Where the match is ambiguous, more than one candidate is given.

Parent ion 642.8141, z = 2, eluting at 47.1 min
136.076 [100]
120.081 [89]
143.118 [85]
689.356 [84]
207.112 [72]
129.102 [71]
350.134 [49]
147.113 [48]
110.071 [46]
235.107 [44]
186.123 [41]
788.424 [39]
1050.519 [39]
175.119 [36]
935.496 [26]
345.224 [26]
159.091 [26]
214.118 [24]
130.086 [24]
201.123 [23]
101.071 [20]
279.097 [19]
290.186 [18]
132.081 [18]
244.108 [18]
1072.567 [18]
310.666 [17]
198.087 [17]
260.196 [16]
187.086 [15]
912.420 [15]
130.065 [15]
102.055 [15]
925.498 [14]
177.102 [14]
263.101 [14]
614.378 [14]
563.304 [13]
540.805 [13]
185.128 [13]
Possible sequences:
1. AYDFVSQE(+57.02)LR - low
Fragment ions:
ion	m/z
imm(Q)	101.071
imm(F)	120.081
imm(Y)	136.076
y1	175.119
a2	207.112
b2	235.107
int(DF)	263.101
int(YD)	279.097
b3	350.134
y5	689.356
y6	788.424
y7	935.496
y8	1050.519

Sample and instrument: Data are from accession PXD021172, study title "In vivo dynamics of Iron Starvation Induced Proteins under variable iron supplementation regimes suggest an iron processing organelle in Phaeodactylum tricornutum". Sample species: Phaeodactylum tricornutum. Recorded for this sample: material: cells. Digestion protease: trypsin. The peptides were measured on Q Exactive Plus.